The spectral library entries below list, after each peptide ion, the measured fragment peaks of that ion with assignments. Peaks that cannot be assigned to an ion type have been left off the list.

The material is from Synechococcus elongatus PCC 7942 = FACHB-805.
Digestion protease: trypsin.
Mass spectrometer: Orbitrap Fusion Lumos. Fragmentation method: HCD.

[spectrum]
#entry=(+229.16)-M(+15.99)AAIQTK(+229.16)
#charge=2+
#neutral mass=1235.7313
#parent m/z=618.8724
230.170|15% [tag ion]
376.276|5% [y1]
377.206|2% [b1]
384.244|2% [b2-CH4SO]
448.242|1% [b2]
455.282|4% [b3-CH4SO]
460.297|1% [y2-NH3]
477.323|4% [y2]
519.280|2% [b3]
568.366|4% [b4-CH4SO]
586.874|100% [precursor-CH4SO^2+]
605.382|7% [y3]
609.867|1% [precursor-H2O^2+]
632.363|2% [b4]
696.424|3% [b5-CH4SO]
718.466|4% [y4]
760.425|1% [b5]
789.503|4% [y5]
797.471|1% [b6-CH4SO]
860.540|7% [y6]
Confidence: 99%

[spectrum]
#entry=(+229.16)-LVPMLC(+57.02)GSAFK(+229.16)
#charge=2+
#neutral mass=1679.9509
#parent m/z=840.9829
197.129|2% [int VP]
201.106|6% [int PM-CO]
229.101|9% [int PM]
230.171|66% [tag ion]
315.260|34% [a1]
342.185|5% [int PML]
343.255|100% [b1]
376.276|16% [y1]
414.328|21% [a2]
442.323|78% [b2]
502.215|2% [int PMLC(+57.02)]
523.344|13% [y2]
539.376|2% [b3]
594.382|10% [y3]
620.325|4% [y9^2+]
642.421|3% [a4]
646.270|2% [int PMLC(+57.02)GS]
670.416|8% [b4]
681.414|7% [y4]
738.435|14% [y5]
755.504|2% [a5]
783.501|5% [b5]
898.466|19% [y6]
915.535|2% [a6]
943.532|2% [b6]
1011.551|10% [y7]
1087.589|2% [b8]
1142.591|5% [y8]
1158.623|2% [b9]
1221.632|2% [y9-H2O]
1239.643|53% [y9]
1305.690|1% [b10]
1338.712|9% [y10]
Confidence: 99%

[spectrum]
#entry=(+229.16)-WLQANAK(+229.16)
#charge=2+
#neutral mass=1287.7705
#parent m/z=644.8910
230.170|100% [tag ion]
376.276|19% [y1]
388.255|10% [a1]
416.250|27% [b1]
447.312|10% [y2]
501.339|3% [a2]
529.333|12% [b2]
561.357|9% [y3]
629.396|2% [a3]
632.393|14% [y4]
636.373|5% [precursor-NH3^2+]
636.877|6% [precursor-NH3^2+ isotope]
657.392|11% [b3]
728.429|5% [b4]
743.424|4% [y5-NH3]
760.451|13% [y5]
842.471|6% [b5]
873.536|15% [y6]
913.509|3% [b6]
Confidence: 99%